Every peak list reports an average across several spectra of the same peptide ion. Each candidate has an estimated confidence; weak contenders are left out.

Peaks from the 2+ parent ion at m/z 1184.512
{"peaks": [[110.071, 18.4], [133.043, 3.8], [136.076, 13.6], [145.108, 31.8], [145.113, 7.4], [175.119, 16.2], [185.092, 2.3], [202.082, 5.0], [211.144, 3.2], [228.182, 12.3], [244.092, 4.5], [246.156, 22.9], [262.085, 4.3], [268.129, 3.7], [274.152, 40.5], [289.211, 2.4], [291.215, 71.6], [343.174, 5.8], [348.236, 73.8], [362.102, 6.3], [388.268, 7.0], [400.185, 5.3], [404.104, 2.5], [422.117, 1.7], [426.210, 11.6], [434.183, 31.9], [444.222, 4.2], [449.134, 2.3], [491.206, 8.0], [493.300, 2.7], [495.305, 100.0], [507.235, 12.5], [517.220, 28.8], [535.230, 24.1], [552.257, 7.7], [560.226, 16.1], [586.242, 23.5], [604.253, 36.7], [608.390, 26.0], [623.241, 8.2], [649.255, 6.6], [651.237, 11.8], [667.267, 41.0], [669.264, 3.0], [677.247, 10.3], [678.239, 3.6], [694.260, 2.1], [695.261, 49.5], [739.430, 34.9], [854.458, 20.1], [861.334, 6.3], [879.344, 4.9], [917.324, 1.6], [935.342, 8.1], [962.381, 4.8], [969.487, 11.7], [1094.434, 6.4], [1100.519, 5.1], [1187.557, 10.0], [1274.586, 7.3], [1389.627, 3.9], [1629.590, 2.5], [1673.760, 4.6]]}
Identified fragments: y1 (291.215); y2 (348.236); y3 (495.305); y4 (608.390); y5 (739.430); y6 (854.458); y7 (969.487); y8 (1100.519); y9 (1187.557); y10 (1274.586); y14 (1673.760); b1 (274.152); b2 (434.183); b3 (535.230); b4 (695.261); b6 (879.344); b8 (1094.434); b13 (1629.590); b3-H2O (517.220); b4-H2O (677.247); b6-H2O (861.334); b7-H2O (962.381); a1 (246.156); a3 (507.235); a4 (667.267); PS internal (185.092); NS internal (202.082); C[+57.0215]T internal (262.085); MDD internal (362.102); PSTN internal (400.185); C[+57.0215]TC[+57.0215]-H2O internal (404.104); C[+57.0215]TC[+57.0215] internal (422.117); SMDD internal (449.134); immonium C(cam) (133.043); tag ion (145.108); b4-H2O isotope (678.239)
Proposed sequence: [+144.1021]-EC[+57.0215]TC[+57.0215]PSTNSSMDDMIFGK[+144.1021]
Probability correct: 99%
Calculated monoisotopic mass: 2367.0095 Da; Residues whose order the peaks leave open: P5-S6, T7-N8

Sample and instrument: Organism: Plasmodium falciparum. The experiment used HCD for fragmentation.